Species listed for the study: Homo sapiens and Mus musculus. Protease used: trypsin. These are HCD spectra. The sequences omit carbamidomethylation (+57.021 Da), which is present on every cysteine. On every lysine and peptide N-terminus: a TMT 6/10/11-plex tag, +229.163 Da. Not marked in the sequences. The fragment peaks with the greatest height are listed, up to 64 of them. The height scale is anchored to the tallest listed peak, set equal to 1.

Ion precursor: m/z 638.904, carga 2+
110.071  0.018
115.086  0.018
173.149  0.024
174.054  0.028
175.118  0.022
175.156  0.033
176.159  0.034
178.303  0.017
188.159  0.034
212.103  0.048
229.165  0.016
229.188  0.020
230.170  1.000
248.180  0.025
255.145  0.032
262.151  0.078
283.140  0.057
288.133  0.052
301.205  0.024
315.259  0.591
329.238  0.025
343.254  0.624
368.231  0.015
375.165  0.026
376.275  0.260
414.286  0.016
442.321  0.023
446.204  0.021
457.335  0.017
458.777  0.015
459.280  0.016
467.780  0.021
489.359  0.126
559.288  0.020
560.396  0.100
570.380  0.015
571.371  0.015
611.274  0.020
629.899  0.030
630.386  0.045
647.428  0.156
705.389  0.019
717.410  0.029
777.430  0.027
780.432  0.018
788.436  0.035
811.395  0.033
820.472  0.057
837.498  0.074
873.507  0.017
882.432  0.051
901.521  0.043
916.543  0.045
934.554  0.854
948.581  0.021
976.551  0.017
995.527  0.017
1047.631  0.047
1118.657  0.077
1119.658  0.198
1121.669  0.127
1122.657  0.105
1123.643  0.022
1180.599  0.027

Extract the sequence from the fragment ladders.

The neutral mass of the precursor (m/z 638.904, 2+) is 1275.793 Da.

From the C-terminus, the y series, with water plus one proton (19.018) as its origin:
y1 376.275: +357.257 = K(+229.16)
y2 489.359: +113.084 = L/I
y3 560.396: +71.037 = A
y4 647.428: +87.032 = S
y5 837.498: +190.070 = W(+3.99)
y6 934.554: +97.056 = P
MH+ exceeds the last y ion by 342.25, corresponding to L/I with the terminal +229.16

Reading from the N-terminal end, the b series starts at a proton (1.007):
b1 343.254: +342.247 = L/I with the terminal +229.16
b3 630.386: +287.132 = tentatively M + R, or T + W, order unknown
b4 717.410: +87.024 = S
The gap from the last b ion to the whole peptide (MH+, less water) is 541.38, which corresponds to residues left unassigned

IPW[Trp->Kynurenin]SALK matches; calculated mass 1275.796 Da. Caveat: nothing in these steps tells L from I.

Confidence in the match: very likely
Marked peaks: 230.170 -> tag ion | 288.133 -> int. PW[Trp->Kynurenin] | 315.259 -> a1 | 343.254 -> b1 | 375.165 -> int. PW[Trp->Kynurenin]S | 376.275 -> y1 | 446.204 -> int. PW[Trp->Kynurenin]SA | 458.777 -> y6-H2O++ | 459.280 -> y6-H2O++ 13C | 467.780 -> y6++ | 489.359 -> y2 | 559.288 -> int. PW[Trp->Kynurenin]SAL | 560.396 -> y3 | 629.899 -> precursor-H2O++ | 630.386 -> b3 | 647.428 -> y4 | 717.410 -> b4 | 820.472 -> y5-NH3 | 837.498 -> y5 | 916.543 -> y6-H2O | 934.554 -> y6